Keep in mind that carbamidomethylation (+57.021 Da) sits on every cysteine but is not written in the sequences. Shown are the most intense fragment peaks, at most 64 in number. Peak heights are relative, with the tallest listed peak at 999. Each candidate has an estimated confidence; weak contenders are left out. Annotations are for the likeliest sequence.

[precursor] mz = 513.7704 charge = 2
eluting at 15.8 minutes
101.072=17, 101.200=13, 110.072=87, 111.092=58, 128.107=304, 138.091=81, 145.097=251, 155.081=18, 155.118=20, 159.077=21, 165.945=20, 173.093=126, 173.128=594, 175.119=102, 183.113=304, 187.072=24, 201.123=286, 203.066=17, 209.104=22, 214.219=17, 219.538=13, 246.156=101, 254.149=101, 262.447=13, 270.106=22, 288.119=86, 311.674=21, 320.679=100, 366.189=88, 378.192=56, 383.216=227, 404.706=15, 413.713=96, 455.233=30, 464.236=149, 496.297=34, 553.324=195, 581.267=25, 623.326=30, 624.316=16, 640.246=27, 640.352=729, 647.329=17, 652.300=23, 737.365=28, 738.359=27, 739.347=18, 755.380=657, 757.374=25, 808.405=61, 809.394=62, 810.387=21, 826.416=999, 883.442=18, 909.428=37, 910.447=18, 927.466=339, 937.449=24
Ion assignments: y8 (826.416) | y6 (640.352) | y7 (755.380) | a2 (173.128) | y9 (927.466) | b2-H2O (183.113) | b2 (201.123) | int. TA-CO (145.097) | y3 (383.216) | y5 (553.324) | y9++ (464.236) | int. TA (173.093) | y1 (175.119) | b3-H2O (254.149) | y2 (246.156) | y6++ (320.679) | y8++ (413.713) | y3-NH3 (366.189) | imm. H (110.072) | int. TAD (288.119) | y8-NH3 (809.394) | y8-H2O (808.405) | y7++ (378.192) | y4 (496.297) | y9-H2O++ (455.233) | y6-NH3 (623.326) | y7-H2O (737.365) | y7-NH3 (738.359) | int. AD (187.072) | int. HA (209.104) | int. TAD-H2O (270.106) | y6-H2O++ (311.674) | int. AD-CO (159.077) | int. TA-H2O (155.081) | int. DS (203.066) | y8-H2O++ (404.706)
Suggested sequence: VTADSGIHAR, firm, 99%
Formula: C42H71N15O15 | Calculated monoisotopic mass: 1025.5254 Da | Matched intensity: 88% | Bonds covered: 9 of 9 | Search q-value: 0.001 | Protein: Phosphocarrier protein HPr (BKP66_02545, A0A0D7XVZ3) | Residues the ladder does not order: none

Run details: Taxon: Bacillus amyloliquefaciens. Experimental condition: strain: Ba168 (CGMCC 6462); material: culture supernatant proteins; medium: inorganic nitrogen medium (glucose, ammonium sulfate); time: 72 h; extract: ammonium sulfate precipitate, tryptic digest. Proteolysis: trypsin. Spectra from Q Exactive.